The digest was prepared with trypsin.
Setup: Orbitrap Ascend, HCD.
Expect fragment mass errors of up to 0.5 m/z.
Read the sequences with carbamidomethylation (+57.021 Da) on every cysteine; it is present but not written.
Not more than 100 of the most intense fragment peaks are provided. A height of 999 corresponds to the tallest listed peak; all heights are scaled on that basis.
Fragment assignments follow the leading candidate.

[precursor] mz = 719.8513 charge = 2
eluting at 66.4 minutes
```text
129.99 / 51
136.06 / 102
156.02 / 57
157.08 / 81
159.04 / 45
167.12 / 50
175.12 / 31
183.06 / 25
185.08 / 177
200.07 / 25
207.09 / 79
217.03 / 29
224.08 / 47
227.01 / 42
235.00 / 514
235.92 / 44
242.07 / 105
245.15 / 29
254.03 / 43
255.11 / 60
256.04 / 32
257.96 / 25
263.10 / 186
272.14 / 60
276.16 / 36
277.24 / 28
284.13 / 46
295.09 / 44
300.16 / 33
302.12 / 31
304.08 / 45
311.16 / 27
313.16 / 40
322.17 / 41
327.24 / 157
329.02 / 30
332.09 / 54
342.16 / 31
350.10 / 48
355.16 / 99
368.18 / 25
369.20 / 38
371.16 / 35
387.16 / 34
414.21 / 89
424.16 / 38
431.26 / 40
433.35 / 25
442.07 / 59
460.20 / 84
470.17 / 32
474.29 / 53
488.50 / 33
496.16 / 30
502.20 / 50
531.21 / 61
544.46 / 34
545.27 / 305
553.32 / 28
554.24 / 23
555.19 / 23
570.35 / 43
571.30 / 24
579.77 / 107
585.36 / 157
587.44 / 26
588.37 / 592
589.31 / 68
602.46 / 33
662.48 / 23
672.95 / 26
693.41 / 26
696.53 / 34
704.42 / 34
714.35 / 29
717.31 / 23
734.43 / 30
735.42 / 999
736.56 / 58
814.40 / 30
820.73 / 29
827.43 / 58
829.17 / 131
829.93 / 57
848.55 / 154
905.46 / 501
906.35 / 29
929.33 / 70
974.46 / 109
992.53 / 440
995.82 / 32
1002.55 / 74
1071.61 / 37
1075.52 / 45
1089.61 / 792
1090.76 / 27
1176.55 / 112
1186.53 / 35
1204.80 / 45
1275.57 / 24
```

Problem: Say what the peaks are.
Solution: 167.12 [y1-H2O], 185.08 [y1], 235.00 [a2], 245.15 [b2-H2O], 263.10 [b2], 313.16 [y2], 322.17 [a3], 332.09 [b3-H2O], 350.10 [b3], 460.20 [y3], 531.21 [y4], 545.27 [y10++], 570.35 [y5-H2O], 579.77 [y11-H2O++], 588.37 [y5], 589.31 [y5 M+1], 704.42 [b7], 735.42 [y6], 736.56 [y6 M+1], 848.55 [y7], 905.46 [y8], 906.35 [y8 M+1], 974.46 [y9-H2O], 992.53 [y9], 1071.61 [y10-H2O], 1089.61 [y10], 1090.76 [y10 M+1], 1176.55 [y11]

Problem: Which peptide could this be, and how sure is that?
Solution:
- DFSPSGIFGAFQR[+10.0083] 99%

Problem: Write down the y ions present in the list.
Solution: y1, y2, y3, y4, y5, y6, y7, y8, y9, y10 and y11.

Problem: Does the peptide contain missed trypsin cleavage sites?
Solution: None present.